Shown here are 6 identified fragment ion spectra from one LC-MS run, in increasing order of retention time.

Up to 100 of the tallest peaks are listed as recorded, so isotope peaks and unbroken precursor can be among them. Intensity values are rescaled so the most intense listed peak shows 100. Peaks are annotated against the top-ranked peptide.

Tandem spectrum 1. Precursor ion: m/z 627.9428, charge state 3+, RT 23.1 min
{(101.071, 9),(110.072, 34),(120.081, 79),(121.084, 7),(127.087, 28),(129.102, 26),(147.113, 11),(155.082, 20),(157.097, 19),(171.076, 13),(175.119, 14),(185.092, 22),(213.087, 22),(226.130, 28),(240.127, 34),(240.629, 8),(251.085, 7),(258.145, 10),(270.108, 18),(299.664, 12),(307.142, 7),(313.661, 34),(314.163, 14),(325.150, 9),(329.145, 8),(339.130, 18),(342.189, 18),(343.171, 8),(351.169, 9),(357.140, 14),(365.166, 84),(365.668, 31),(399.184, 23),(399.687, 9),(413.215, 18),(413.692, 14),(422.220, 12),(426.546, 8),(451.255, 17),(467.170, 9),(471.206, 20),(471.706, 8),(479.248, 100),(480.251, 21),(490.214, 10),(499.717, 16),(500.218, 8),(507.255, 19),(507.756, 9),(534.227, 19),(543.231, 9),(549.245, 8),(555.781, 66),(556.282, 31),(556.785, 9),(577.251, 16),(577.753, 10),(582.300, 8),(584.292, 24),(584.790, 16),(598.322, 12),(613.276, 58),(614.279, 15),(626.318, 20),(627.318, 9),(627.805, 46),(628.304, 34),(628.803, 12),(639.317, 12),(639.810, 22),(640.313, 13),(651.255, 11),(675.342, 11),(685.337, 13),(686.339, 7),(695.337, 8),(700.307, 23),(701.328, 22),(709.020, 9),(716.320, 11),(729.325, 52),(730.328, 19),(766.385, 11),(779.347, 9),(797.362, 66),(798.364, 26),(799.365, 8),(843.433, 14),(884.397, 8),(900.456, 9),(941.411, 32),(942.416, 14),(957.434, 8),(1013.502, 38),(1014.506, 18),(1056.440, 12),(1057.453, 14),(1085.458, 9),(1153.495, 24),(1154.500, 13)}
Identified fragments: 147.113 y1; 413.215 y3; 613.276 y5; 307.142 y5^2; 700.307 y6; 797.362 y7; 399.184 y7^2; 884.397 y8; 1056.440 y10; 1153.495 y11; 577.251 y11^2; 342.189 b3; 479.248 b4; 240.127 b4^2; 626.318 b5; 313.661 b5^2; 729.325 b6; 365.166 b6^2; 413.692 b7^2; 941.411 b8; 471.206 b8^2; 499.717 b9^2; 1085.458 b10; 543.231 b10^2; 129.102 y1-18; 258.145 y2-18; 779.347 y7-18; 534.227 b10-18^2; 451.255 a4; 598.322 a5; 701.328 a6; 157.097 internal-SP-28; 185.092 internal-SP; 213.087 internal-PD; 251.085 internal-FC; 270.108 internal-PDG; 329.145 internal-GSPS; 357.140 internal-PDGS; 467.170 internal-PCHE; 651.255 internal-PSPCHE; 101.071 Imm-Q; 110.072 Imm-H; 120.081 Imm-F; 121.084 Imm-F+i; 240.629 b4^2+i; 314.163 b5^2+i; 365.668 b6^2+i; 399.687 y7^2+i; 471.706 b8^2+i; 480.251 b4+i; 500.218 b9^2+i; 577.753 y11^2+i; 614.279 y5+i; 627.318 b5+i; 730.328 b6+i; 798.364 y7+i; 799.365 y7+2i; 942.416 b8+i; 1057.453 y10+i; 1154.500 y11+i
ID: RGQHFCPDGSPSPCHEK
Conf.: confident, 99%
Not ruled out: nothing close
Modifications: none; Precursor mass error: +1.0 ppm; Bond coverage: 12 of 16

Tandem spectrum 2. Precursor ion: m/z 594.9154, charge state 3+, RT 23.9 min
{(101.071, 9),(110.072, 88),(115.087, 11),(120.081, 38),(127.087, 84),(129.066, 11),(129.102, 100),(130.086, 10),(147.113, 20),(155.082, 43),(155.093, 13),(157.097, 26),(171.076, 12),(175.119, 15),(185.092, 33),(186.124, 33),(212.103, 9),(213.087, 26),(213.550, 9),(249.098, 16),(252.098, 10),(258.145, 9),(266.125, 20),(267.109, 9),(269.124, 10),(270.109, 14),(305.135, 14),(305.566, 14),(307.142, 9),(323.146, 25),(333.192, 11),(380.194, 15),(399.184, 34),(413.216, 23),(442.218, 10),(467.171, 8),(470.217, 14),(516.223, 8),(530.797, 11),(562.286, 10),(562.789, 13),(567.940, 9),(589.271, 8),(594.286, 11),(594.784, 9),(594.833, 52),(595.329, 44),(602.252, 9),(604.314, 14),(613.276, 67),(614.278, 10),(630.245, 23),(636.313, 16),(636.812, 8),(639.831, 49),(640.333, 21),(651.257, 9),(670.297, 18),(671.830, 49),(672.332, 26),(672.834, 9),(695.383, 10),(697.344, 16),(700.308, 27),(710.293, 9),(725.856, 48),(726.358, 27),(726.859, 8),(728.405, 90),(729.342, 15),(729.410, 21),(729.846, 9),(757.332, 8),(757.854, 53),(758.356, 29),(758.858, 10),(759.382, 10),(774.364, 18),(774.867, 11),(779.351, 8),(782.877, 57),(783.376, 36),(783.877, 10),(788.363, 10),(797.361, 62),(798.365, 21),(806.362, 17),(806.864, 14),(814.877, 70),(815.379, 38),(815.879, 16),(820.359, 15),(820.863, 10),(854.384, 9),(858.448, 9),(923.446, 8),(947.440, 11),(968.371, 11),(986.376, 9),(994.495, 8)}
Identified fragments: 147.113 y1; 413.216 y3; 670.297 y5; 757.332 y6; 854.384 y7; 266.125 b2; 129.102 y1-18; 130.086 y1-17; 258.145 y2-18; 249.098 b2-17; 101.071 a1; 110.072 Imm-H; 120.081 Imm-F
ID: QHFC[Carbamidomethyl]PDGSPSPC[Carbamidomethyl]HEK
Conf.: fairly confident, 90%
Not ruled out: nothing close
Modifications: carbamidomethylation on C4 and carbamidomethylation on C12; Precursor mass error: -0.3 ppm; Bond coverage: 6 of 14

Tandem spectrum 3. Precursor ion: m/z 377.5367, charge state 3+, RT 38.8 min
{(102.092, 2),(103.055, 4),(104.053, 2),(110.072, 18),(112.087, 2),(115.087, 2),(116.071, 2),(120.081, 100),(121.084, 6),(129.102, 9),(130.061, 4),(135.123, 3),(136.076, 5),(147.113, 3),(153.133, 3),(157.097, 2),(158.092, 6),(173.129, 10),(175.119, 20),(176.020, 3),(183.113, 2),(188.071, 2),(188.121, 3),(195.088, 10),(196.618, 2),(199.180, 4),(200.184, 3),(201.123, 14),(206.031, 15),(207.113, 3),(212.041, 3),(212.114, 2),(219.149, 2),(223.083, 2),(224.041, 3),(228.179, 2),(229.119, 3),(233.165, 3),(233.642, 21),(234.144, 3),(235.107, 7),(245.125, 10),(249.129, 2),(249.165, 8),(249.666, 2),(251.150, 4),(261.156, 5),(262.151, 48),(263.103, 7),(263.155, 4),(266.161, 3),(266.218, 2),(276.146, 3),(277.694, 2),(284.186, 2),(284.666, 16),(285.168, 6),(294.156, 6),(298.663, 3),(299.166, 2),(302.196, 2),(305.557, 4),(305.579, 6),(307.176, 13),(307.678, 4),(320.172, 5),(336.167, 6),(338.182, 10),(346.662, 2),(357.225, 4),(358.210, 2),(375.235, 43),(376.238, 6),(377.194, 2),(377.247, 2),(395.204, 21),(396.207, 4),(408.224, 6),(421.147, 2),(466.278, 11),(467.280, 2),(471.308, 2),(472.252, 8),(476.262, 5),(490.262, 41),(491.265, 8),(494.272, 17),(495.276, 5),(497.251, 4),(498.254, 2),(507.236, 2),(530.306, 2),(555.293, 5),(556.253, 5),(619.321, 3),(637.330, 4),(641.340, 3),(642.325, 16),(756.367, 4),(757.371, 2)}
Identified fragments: 175.119 y1; 262.151 y2; 375.235 y3; 188.121 y3^2; 490.262 y4; 637.330 y5; 201.123 b2; 338.182 b3; 395.204 b4; 494.272 b5; 641.340 b6; 756.367 b7; 158.092 y1-17; 245.125 y2-17; 357.225 y3-18; 358.210 y3-17; 472.252 y4-18; 619.321 y5-18; 183.113 b2-18; 320.172 b3-18; 476.262 b5-18; 173.129 a2; 466.278 a5; 129.102 internal-GV-28; 157.097 internal-GV; 195.088 internal-HG; 229.119 internal-DL; 235.107 internal-FD-28; 251.150 internal-LH; 263.103 internal-FD; 294.156 internal-HGV; 110.072 Imm-H; 112.087 Imm-R-17; 120.081 Imm-F; 121.084 Imm-F+i; 263.155 y2+i; 376.238 y3+i; 396.207 b4+i; 467.280 a5+i; 491.265 y4+i; 495.276 b5+i; 757.371 b7+i
ID: SLHGVFDLSR
Conf.: confident, 99%
Not ruled out: nothing close
Modifications: none; Precursor mass error: +0.2 ppm; Bond coverage: 8 of 9

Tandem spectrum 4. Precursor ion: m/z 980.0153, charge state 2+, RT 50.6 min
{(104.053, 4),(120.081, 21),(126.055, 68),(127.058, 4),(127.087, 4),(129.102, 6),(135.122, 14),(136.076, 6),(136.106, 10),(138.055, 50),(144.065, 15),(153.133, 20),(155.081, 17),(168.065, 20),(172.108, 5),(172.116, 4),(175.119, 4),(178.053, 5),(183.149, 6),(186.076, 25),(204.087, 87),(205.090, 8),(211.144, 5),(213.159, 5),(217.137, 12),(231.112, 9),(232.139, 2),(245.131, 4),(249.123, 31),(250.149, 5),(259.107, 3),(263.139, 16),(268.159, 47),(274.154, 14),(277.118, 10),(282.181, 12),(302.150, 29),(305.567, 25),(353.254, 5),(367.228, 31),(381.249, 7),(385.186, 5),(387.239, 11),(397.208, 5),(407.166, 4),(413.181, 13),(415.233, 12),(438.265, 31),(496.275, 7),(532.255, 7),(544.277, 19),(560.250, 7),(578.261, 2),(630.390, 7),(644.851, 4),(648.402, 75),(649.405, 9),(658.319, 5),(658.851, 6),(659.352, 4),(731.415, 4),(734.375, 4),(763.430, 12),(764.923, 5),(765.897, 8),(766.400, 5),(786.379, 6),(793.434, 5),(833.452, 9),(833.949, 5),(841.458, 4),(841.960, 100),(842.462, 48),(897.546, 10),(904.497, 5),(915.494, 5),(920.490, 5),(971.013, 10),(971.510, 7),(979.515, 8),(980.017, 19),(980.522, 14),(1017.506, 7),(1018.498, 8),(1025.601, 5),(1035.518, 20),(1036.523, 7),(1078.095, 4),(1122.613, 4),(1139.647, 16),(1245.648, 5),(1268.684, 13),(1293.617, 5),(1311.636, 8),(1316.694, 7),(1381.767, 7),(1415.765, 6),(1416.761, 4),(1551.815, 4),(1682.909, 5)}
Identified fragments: 153.133 y1; 268.159 y2; 367.228 y3; 438.265 y4; 648.402 y6; 763.430 y7; 897.546 y8; 1025.601 y9; 1139.647 y10; 1268.684 y11; 1381.767 y12; 764.923 y13^2; 793.434 y14^2; 1682.909 y15; 841.960 y15^2; 915.494 y16^2; 277.118 b2; 578.261 b5; 1311.636 b11; 135.122 y1-18; 136.106 y1-17; 250.149 y2-18; 630.390 y6-18; 1122.613 y10-17; 833.452 y15-17^2; 259.107 b2-18; 413.181 b4-18; 560.250 b5-18; 1293.617 b11-18; 249.123 a2; 971.013 precursor-18^2; 980.017 precursor^2; 127.087 internal-PG-28; 155.081 internal-PG; 183.149 internal-PL-28; 211.144 internal-PL; 282.181 internal-PLA; 302.150 internal-FPG; 381.249 internal-PLAV; 397.208 internal-DPLA; 415.233 internal-PGFL; 496.275 internal-PLAVD; 544.277 internal-PGFLE; 658.319 internal-PGFLEN; 120.081 Imm-F; 649.405 y6+i; 833.949 y15-17^2+i; 842.462 y15^2+i; 971.510 precursor-18^2+i; 980.522 precursor^2+i
ID: EFPGFLENQK[Label:13C(6)]DPLAVDK[Label:13C(6)]
Conf.: confident, 99%
Not ruled out: nothing close
Modifications: a heavy SILAC label on K10 and a heavy SILAC label on K17; Precursor mass error: -1.4 ppm; Bond coverage: 15 of 16

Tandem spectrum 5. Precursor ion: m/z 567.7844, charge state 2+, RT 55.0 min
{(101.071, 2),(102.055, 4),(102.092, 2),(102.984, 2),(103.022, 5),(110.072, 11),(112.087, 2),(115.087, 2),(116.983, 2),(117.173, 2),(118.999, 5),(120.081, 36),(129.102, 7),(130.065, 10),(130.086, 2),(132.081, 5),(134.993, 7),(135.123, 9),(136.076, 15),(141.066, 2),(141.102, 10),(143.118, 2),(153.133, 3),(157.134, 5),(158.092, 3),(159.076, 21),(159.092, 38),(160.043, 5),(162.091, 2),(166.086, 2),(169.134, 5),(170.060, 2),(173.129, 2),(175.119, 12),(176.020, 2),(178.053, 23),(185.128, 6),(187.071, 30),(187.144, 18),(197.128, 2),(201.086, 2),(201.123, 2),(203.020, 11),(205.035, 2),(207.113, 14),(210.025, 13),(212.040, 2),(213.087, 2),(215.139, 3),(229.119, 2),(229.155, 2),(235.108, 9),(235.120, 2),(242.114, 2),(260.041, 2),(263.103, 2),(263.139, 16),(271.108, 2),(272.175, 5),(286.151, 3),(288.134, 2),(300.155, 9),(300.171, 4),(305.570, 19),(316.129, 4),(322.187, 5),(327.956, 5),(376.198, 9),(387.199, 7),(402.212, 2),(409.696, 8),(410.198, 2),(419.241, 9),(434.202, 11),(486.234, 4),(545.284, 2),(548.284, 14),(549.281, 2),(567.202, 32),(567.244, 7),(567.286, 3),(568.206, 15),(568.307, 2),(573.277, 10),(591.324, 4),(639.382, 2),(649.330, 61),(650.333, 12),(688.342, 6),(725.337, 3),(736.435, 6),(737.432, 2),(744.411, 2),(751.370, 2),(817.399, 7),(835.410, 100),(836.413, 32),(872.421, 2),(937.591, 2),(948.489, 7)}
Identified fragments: 166.086 y1; 263.139 y2; 419.241 y3; 548.284 y4; 649.330 y5; 835.410 y6; 948.489 y7; 187.071 b2; 300.155 b3; 486.234 b4; 872.421 b7; 402.212 y3-17; 817.399 y6-18; 409.696 y6-17^2; 159.076 a2; 157.134 internal-AI-28; 185.128 internal-AI; 272.175 internal-IW-28; 286.151 internal-ER; 288.134 internal-WT; 300.171 internal-IW; 387.199 internal-TER; 573.277 internal-WTER; 102.055 Imm-E; 112.087 Imm-R-17; 120.081 Imm-F; 159.092 Imm-W; 410.198 y6-17^2+i; 650.333 y5+i; 836.413 y6+i
ID: DAIWTERPF
Conf.: confident, 99%
Not ruled out: nothing close
Modifications: none; Precursor mass error: +3.2 ppm; Bond coverage: 7 of 8

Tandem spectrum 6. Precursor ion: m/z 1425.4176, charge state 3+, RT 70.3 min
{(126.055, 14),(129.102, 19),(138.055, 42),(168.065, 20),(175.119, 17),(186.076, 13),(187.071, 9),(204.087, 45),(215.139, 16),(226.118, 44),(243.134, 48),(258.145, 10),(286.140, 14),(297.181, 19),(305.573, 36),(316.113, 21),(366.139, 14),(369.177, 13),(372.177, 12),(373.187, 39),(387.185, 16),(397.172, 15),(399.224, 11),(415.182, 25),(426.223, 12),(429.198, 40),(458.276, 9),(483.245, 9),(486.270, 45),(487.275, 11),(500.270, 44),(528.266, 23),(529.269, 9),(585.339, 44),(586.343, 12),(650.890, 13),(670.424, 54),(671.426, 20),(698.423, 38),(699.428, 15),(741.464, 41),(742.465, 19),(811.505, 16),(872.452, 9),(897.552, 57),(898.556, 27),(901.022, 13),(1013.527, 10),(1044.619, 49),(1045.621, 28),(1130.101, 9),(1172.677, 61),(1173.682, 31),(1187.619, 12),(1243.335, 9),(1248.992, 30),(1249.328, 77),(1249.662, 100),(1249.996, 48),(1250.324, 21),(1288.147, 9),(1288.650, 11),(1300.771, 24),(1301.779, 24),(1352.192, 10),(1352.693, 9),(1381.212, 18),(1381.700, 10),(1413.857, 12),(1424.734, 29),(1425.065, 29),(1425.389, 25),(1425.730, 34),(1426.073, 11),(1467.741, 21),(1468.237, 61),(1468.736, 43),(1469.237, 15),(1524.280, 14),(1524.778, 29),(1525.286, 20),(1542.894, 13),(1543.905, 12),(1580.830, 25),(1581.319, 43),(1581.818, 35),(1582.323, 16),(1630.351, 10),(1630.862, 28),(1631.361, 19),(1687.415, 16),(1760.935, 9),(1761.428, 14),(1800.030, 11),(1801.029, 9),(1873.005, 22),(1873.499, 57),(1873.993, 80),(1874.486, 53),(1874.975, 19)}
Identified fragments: 175.119 y1; 670.424 y6; 741.464 y7; 897.552 y9; 1044.619 y10; 1172.677 y11; 1300.771 y12; 650.890 y12^2; 1413.857 y13; 1542.894 y14; 1800.030 y17; 1288.147 y24^2; 1352.192 y25^2; 1467.741 y28^2; 1524.280 y29^2; 1580.830 y30^2; 1630.351 y31^2; 243.134 b2; 372.177 b3; 429.198 b4; 528.266 b5; 1013.527 b9; 698.423 y13-18^2; 215.139 a2; 500.270 a5; 258.145 internal-SAV; 286.140 internal-EGV; 316.113 internal-EEG; 373.187 internal-PQF; 387.185 internal-SAVE; 415.182 internal-EEGV; 486.270 internal-PQFL; 585.339 internal-PQFLV; 487.275 internal-PQFL+i; 529.269 b5+i; 586.343 internal-PQFLV+i; 671.426 y6+i; 742.465 y7+i; 898.556 y9+i; 1045.621 y10+i; 1173.682 y11+i; 1288.650 y24^2+i; 1301.779 y12+i; 1352.693 y25^2+i; 1468.237 y28^2+i; 1468.736 y28^2+2i; 1469.237 y28^2+3i; 1524.778 y29^2+i; 1525.286 y29^2+2i; 1543.905 y14+i; 1581.319 y30^2+i; 1581.818 y30^2+2i; 1582.323 y30^2+3i; 1630.862 y31^2+i; 1631.361 y31^2+2i; 1801.029 y17+i
ID: IEEGVPQFLVLISSGKSDDEVDDSAVELKQFGVAPLTIAR as its M+2 isotope
Conf.: confident, 99%
Not ruled out: nothing close
Modifications: none; Bond coverage: 20 of 39

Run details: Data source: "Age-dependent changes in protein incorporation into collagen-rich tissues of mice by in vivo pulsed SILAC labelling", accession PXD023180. The biological source of the sample is Mus musculus. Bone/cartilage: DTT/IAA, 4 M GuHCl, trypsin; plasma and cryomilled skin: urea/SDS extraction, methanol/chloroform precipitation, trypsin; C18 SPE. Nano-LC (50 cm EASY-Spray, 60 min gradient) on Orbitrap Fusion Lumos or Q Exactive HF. The sample: treatment: pulsed SILAC heavy lysine diet. The peptides come from proteins digested with trypsin. These are HCD spectra.